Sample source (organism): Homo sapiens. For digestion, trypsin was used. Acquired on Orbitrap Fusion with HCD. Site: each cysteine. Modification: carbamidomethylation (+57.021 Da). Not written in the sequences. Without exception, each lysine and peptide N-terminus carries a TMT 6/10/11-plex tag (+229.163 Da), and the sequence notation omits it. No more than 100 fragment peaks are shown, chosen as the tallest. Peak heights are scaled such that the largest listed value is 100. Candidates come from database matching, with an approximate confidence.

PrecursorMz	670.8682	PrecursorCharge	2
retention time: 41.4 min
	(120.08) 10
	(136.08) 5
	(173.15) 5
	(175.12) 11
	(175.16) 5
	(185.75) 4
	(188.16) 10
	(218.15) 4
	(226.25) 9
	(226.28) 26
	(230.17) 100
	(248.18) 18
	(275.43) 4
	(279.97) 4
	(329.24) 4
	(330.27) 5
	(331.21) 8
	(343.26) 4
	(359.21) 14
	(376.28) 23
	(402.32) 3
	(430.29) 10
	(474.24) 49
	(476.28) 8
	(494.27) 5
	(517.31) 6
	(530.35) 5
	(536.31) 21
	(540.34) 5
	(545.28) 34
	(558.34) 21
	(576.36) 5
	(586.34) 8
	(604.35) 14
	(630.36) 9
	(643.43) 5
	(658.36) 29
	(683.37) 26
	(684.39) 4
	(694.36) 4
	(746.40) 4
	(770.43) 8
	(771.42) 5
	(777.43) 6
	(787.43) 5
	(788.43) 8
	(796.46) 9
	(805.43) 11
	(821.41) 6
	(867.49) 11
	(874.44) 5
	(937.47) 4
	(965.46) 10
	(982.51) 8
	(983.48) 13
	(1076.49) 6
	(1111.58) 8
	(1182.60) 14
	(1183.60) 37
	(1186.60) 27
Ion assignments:
120.08  imm F
230.17  intact tag
331.21  a1
359.21  b1
376.28  y1
474.24  b2
536.31  y2
545.28  b3
630.36  a4
658.36  b4
683.37  y3
777.43  a5
796.46  y4
805.43  b5
867.49  y5
937.47  a6
965.46  b6
Peptide candidates:
1. EDALFCK, probability 0.99
Formula: C54[13C]8H99N11[15N]2O17S
Explained intensity: 50%
Backbone bonds with an ion: 6 of 6
Protein: Fanconi anemia group I protein (FANCI, Q9NVI1)
Protein positions: 1020-1026
Precursor neutral mass: 1339.722 Da
Stretches of unproven order: none